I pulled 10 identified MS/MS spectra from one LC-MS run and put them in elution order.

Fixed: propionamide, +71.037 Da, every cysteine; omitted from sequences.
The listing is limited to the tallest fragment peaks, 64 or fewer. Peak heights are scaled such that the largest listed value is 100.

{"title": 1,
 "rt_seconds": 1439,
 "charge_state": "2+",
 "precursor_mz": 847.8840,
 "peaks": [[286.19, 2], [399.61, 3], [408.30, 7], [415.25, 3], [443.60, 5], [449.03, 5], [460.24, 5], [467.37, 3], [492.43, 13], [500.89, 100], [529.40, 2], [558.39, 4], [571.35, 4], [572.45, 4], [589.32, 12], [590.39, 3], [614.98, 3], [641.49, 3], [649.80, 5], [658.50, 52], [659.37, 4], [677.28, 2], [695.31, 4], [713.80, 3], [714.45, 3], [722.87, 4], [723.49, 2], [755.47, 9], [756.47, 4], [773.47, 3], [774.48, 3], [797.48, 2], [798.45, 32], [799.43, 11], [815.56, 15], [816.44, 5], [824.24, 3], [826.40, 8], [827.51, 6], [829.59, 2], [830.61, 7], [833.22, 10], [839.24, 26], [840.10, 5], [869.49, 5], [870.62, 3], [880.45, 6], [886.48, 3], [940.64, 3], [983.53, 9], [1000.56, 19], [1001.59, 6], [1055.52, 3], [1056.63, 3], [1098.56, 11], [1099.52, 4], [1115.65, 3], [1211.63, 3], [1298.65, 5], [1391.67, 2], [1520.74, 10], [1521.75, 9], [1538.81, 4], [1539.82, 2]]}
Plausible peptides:
1. SYESIDNAPEERER, 0.99
Chemical formula: C69H107N21O29
Observed mass: 1693.753 Da
Ion assignments:
y2-18: 286.19
y3: 460.24
b4: 467.37
y8(2+): 500.89
y9(2+): 558.39
y4-18: 571.35
y4: 589.32
y4 isotope: 590.39
y10(2+): 614.98
y11(2+): 658.50
b6-18: 677.28
b6: 695.31
y12(2+): 722.87
y6-18: 797.48
y6-17: 798.45
y6-17 isotope: 799.43
y6: 815.56
y6 isotope: 816.44
prec-18(2+): 839.24
y7-17: 869.49
y7-17 isotope: 870.62
b8: 880.45
y7: 886.48
y8-17: 983.53
y8: 1000.56
y8 isotope: 1001.59
y9-17: 1098.56
y9-17 isotope: 1099.52
y9: 1115.65
y10-17: 1211.63
y11-17: 1298.65
b12: 1391.67
b13: 1520.74
b13 isotope: 1521.75

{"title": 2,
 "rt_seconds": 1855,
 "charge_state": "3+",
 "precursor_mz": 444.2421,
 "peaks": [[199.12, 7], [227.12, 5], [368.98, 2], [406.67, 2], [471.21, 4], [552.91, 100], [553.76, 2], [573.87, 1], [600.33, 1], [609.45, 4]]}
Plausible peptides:
1. LIYEAQHLTSR, 0.90
Chemical formula: C59H95N17O18
Observed mass: 1329.704 Da
Ion assignments:
a2: 199.12
b2: 227.12
y8(2+): 471.21
y9(2+): 552.91
y10(2+): 609.45

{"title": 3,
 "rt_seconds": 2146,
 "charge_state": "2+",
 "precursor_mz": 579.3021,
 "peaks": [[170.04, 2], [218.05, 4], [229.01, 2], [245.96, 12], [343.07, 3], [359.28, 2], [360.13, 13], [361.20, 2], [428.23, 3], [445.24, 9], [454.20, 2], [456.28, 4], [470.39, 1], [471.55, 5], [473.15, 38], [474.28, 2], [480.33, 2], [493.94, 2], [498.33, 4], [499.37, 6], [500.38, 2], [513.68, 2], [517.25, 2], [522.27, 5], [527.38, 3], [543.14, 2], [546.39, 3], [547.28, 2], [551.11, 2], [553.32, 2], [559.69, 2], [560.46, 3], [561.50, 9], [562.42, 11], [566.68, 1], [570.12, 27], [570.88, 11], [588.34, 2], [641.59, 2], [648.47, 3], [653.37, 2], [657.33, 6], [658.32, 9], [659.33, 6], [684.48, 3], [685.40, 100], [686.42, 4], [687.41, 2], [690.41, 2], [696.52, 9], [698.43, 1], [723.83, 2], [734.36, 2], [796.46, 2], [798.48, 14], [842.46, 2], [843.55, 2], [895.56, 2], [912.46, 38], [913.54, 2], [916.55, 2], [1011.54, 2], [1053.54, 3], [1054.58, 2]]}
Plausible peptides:
1. NMNIPAGALEK, 0.99
Chemical formula: C49H84N14O16S
Observed mass: 1156.590 Da
Ion assignments:
a2: 218.05
b2-17: 229.01
b2: 245.96
b3-17: 343.07
b3: 360.13
b3 isotope: 361.20
a4: 445.24
b4-17: 456.28
b4: 473.15
b4 isotope: 474.28
y5-18: 499.37
y5-18 isotope: 500.38
y5: 517.25
y10(2+): 522.27
b5-17: 553.32
y7: 685.40
y7 isotope: 686.42
y8: 798.48
y9-17: 895.56
y9: 912.46
y9 isotope: 913.54

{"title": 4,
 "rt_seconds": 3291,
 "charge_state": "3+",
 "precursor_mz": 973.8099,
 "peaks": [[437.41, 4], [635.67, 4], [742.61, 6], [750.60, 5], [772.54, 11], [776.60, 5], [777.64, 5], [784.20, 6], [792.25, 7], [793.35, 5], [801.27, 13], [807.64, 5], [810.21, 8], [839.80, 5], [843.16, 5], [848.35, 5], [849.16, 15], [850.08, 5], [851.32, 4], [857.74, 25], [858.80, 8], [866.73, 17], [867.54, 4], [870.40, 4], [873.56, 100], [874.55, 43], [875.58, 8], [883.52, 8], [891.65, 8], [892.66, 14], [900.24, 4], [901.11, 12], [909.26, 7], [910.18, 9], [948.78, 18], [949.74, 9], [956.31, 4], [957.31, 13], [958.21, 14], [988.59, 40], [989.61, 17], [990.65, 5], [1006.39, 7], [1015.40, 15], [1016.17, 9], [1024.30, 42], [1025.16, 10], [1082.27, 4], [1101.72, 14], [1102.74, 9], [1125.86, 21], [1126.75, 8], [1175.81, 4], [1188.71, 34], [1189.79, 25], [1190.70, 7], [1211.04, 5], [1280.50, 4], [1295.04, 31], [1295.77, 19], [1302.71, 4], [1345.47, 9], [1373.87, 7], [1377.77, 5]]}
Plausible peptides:
1. TETPAAVSYHMNNTTISLDPSSSIAGVR, 0.90
Chemical formula: C123H199N35O45S
Observed mass: 2918.408 Da
Ion assignments:
y9(2+): 437.41
y8: 776.60
y17(2+) or b16(2+): 866.73
y9: 873.56
y9 isotope: 874.55
b17-18(2+): 901.11
b17(2+): 910.18
y10: 988.59
y10 isotope: 989.61
b19(2+): 1024.30
y20(2+): 1082.27
y11: 1101.72
y11 isotope: 1102.74
y21(2+): 1125.86
y12: 1188.71
y12 isotope: 1189.79
y25(2+) or b25(2+): 1295.04
b12: 1302.71
y26(2+): 1345.47

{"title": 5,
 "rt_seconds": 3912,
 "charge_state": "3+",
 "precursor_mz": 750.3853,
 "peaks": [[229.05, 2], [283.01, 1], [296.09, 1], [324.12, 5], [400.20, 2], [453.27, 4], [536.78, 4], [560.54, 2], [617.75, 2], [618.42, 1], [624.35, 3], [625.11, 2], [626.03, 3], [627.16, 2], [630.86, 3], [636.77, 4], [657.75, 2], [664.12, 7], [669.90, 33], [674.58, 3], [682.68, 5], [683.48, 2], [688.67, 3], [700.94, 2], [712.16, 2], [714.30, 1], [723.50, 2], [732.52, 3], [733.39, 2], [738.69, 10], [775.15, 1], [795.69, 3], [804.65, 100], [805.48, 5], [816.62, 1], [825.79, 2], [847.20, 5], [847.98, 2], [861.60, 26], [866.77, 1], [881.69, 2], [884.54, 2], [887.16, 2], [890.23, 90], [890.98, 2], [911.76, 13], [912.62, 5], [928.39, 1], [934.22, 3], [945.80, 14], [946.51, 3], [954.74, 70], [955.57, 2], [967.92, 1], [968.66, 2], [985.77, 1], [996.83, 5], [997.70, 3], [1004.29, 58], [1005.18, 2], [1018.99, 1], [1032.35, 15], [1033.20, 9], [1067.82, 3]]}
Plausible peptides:
1. EIVEGNPYLDQVIVFDKDR, 0.90
Chemical formula: C101H157N25O33
Observed mass: 2248.134 Da
Ion assignments:
b3-18: 324.12
b4-18: 453.27
y13(3+): 536.78
y10(2+): 617.75
b6-18: 624.35
y17(3+): 669.90
y11(2+): 674.58
y13(2+): 804.65
y14(2+): 861.60
y15(2+): 890.23
y16-18(2+) or y16-17(2+): 945.80
y16(2+): 954.74
y17(2+): 1004.29

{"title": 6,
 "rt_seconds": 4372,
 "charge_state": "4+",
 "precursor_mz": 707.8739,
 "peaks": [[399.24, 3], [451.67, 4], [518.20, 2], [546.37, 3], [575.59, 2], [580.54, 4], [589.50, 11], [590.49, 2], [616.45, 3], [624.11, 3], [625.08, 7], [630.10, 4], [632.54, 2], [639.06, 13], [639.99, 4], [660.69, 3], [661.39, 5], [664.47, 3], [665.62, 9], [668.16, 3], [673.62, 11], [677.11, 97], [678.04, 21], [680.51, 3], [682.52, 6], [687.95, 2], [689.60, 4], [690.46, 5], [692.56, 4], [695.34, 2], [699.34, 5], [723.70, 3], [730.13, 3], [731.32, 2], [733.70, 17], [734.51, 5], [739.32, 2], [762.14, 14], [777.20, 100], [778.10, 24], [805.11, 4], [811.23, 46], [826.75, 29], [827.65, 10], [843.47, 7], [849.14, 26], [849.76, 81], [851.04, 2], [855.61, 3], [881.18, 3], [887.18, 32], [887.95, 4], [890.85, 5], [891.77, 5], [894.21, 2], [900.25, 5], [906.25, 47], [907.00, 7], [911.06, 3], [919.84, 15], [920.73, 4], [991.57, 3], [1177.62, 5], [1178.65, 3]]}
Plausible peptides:
1. LGIDFDKTTGEVSLPINASFDKVFSK, 0.99
Chemical formula: C129H202N30O41
Observed mass: 2827.466 Da
Ion assignments:
b4: 399.24
b5: 546.37
b11(2+): 589.50
b12(2+): 639.06
b6: 661.39
b13-18(2+): 673.62
y12(2+): 677.11
b13(2+): 682.52
y13(2+): 733.70
y21(3+): 762.14
y14(2+): 777.20
y15(2+): 826.75
y23(3+): 849.14
y24(3+): 887.18
y25(3+): 906.25
y17(2+): 919.84
b9: 991.57
b11: 1177.62
b11 isotope: 1178.65

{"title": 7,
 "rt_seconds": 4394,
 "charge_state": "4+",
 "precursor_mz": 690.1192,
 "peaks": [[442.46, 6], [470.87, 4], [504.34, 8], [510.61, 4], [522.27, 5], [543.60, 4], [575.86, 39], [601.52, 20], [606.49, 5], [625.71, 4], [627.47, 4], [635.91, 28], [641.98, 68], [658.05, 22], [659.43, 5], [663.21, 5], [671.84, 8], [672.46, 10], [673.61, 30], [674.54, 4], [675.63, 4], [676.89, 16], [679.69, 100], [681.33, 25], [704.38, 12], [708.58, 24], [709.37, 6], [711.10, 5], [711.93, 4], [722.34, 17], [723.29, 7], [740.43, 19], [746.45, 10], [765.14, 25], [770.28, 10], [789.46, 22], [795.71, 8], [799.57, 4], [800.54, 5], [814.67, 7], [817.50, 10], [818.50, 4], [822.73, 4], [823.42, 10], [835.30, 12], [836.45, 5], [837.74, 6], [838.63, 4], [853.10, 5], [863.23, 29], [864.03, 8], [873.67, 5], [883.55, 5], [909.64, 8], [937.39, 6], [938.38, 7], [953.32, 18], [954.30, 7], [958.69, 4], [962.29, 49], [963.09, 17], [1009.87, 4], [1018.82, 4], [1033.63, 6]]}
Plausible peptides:
1. SDATFSILPTPVITIDKPNGSEIWR, 0.90
Chemical formula: C125H197N31O39
Observed mass: 2756.448 Da
Ion assignments:
b5-18 or y13-18(3+): 504.34
b5: 522.27
y15(3+): 575.86
y10(2+): 601.52
y17(3+): 641.98
y11(2+): 658.05
y18(3+): 679.69
b7-18: 704.38
y12(2+): 708.58
b7: 722.34
b7 isotope: 723.29
y20(3+): 746.45
y13(2+): 765.14
b8-18: 817.50
b8-18 isotope: 818.50
b8: 835.30
y15(2+): 863.23
y17(2+): 962.29
b10: 1033.63

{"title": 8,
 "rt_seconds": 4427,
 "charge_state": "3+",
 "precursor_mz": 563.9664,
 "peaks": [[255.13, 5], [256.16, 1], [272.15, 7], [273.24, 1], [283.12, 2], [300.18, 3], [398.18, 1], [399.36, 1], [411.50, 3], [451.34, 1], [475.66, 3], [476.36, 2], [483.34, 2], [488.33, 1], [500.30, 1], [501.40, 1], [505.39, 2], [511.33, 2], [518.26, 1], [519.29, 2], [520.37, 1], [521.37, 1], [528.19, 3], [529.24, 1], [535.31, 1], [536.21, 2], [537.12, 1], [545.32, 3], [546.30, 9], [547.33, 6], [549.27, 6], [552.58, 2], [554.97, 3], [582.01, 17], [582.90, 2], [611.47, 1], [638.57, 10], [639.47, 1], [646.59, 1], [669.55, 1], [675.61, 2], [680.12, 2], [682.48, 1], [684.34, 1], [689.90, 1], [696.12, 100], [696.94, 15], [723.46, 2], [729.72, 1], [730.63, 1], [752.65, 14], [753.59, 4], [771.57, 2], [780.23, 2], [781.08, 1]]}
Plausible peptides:
1. WIDIPDEIREIYK, 0.99
Chemical formula: C79H120N18O23
Observed mass: 1688.877 Da
Ion assignments:
a2: 272.15
b2: 300.18
y6(2+): 411.50
y7(2+): 475.66
b4: 528.19
y9(2+): 582.01
y10(2+): 638.57
y11(2+): 696.12
y12(2+): 752.65

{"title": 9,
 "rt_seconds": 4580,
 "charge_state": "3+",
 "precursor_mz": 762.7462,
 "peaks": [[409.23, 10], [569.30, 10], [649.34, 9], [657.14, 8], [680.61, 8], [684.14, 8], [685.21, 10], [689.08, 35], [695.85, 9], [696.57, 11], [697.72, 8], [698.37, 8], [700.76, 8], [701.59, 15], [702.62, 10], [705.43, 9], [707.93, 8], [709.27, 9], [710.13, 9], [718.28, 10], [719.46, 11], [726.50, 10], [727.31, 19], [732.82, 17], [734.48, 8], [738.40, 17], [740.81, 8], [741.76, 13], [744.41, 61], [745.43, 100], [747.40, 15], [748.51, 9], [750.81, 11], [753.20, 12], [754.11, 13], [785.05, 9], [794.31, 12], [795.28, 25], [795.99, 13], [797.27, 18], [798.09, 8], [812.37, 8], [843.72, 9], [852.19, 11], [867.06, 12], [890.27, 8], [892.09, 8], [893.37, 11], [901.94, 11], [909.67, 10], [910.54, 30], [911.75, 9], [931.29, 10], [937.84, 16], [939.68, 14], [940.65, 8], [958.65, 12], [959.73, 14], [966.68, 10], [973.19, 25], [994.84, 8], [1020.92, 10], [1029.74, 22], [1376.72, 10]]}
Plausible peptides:
1. DLLAADVVIPSLDAVTQGVFDK, 0.90
Chemical formula: C103H168N24O34
Observed mass: 2285.217 Da
Ion assignments:
y3: 409.23
y13(2+): 689.08
b7: 698.37
y14(2+): 745.43
y7: 794.31
y15(2+): 795.28
b8 or b16(2+): 797.27
b18(2+): 890.27
y8: 893.37
y17(2+): 901.94
b9: 910.54
y18(2+): 937.84
b19(2+): 939.68
y19(2+): 973.19
y20(2+): 1029.74
y13: 1376.72

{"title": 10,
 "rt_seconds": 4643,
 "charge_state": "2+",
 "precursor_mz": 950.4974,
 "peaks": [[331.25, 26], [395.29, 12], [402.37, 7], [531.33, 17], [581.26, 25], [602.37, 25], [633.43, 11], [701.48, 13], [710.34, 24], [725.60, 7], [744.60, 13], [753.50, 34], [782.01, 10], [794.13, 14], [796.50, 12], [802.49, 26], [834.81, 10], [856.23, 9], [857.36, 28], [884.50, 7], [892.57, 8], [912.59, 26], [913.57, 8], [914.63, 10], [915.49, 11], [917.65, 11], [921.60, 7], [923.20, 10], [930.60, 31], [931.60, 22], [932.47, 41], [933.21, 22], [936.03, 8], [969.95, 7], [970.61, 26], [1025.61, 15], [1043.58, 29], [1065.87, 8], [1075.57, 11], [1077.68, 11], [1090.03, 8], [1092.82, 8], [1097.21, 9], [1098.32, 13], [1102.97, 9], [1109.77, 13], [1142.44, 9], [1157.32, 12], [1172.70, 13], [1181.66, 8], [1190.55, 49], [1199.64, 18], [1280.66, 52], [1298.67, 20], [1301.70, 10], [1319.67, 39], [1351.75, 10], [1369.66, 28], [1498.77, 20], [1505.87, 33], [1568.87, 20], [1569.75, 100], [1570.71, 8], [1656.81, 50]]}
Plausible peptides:
1. [Gln->pyro-Glu]-QIAVWEFLQTVAEASPK, 0.99
Chemical formula: C89H134N20O26
Observed mass: 1898.980 Da
Ion assignments:
y3: 331.25
b4: 395.29
y4: 402.37
y5: 531.33
b5: 581.26
y6: 602.37
y7: 701.48
b6: 710.34
y13(2+): 753.50
y8: 802.49
b7: 857.36
y9: 930.60
y9 isotope: 931.60
b8: 970.61
y10-18: 1025.61
y10: 1043.58
y11-18: 1172.70
b10-18: 1181.66
y11: 1190.55
b10: 1199.64
b11-18: 1280.66
b11: 1298.67
y12-18: 1301.70
y12: 1319.67
b12-18: 1351.75
b12: 1369.66
b13: 1498.77
y13: 1505.87
b14: 1569.75
b14 isotope: 1570.71
b15: 1656.81

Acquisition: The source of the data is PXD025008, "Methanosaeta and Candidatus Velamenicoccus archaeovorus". Metaproteomics of a methanogenic limonene-degrading enrichment culture containing Methanosaeta and the Omnitrophica (OP3) epibiont Candidatus Velamenicoccus archaeovorus, to study its predatory metabolism. Two replicate cultures were split by differential centrifugation into three cell fractions (10kS cells, 100S aggregates, 100S cells), each separated by SDS-PAGE into 10 gel slices. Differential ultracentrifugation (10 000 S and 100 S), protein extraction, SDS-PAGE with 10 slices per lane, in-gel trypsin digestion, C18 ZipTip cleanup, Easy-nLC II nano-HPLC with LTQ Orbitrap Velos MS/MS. The sample: run type: fraction series; organism: Methanosaeta and Candidatus Velamenicoccus archaeovorus (enrichment culture); material: cells; medium: methanogenic medium with limonene as carbon source; extract: 10 000 S pellet (10kS cells); fraction: gel slice 02. Digestion enzyme: trypsin. How were the spectra acquired? On LTQ Orbitrap Velos, using CID. MS2 resolution: low (0.5 m/z tolerance).